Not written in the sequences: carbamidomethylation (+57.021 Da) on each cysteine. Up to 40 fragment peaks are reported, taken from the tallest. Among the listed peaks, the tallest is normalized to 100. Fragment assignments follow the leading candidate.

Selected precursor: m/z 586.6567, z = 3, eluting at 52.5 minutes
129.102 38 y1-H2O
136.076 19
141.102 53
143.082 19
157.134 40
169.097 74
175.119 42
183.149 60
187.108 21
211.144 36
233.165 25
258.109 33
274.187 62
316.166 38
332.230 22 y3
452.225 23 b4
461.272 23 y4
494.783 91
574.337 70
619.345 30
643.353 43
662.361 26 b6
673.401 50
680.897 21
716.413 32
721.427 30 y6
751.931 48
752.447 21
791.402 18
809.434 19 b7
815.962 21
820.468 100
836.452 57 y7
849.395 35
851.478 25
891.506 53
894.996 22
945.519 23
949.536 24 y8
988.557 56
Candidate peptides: {"LNHSPIFLDFLEGKK": "90%"}
Modified residues: none
Intensity explained: 17%
Bonds covered: 7 of 14
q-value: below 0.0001
Taxon: Frankia alni
Measured neutral mass: 1756.948 Da
Order taken from the database: L1-S4, P5-I6, F10-L11, G13-K15

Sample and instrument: This sample is of Frankia alni ACN14a origin. The sample: strain: ACN14a. Protease for the digest: trypsin. MS used: Q Exactive.